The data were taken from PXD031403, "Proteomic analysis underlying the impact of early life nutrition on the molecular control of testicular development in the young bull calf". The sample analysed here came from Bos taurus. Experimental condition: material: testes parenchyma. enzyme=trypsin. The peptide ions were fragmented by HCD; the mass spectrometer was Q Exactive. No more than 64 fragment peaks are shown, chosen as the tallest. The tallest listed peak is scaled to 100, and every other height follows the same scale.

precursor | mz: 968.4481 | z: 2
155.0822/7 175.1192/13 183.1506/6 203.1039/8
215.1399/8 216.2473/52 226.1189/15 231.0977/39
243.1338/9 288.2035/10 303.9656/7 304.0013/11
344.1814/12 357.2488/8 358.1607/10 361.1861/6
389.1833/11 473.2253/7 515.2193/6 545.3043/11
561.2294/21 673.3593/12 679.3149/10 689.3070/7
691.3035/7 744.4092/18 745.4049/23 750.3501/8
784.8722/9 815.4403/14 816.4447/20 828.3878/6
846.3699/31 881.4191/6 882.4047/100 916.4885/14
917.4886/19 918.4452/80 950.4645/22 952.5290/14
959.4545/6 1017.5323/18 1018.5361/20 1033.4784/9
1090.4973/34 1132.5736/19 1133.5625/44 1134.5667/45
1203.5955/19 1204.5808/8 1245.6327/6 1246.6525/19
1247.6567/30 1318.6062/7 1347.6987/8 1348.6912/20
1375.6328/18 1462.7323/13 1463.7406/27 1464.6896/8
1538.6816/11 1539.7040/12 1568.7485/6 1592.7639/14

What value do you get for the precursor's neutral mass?
Computed: 1934.882 Da. Method: (m/z − 1.00728) × 2.

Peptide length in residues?
The peptide has 20 residues.

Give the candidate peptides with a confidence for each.
ATPGAYGDIGDPAASWSGSR (almost certain)

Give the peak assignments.
mz,ion
155.0822,b2-H2O
175.1192,y1
226.1189,internal PGA
389.1833,y4-NH3
561.2294,internal PGAYGD
679.3149,y6
750.3501,y7
828.3878,b9-H2O
882.4047,y18++
918.4452,y9
959.4545,p-H2O++
1033.4784,y10
1090.4973,y11
1203.5955,y12
1318.6062,y13
1375.6328,y14
1538.6816,y15

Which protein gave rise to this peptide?
LEM domain nuclear envelope protein 2 (LEMD2, A0AAA9S085), residues 94 to 113.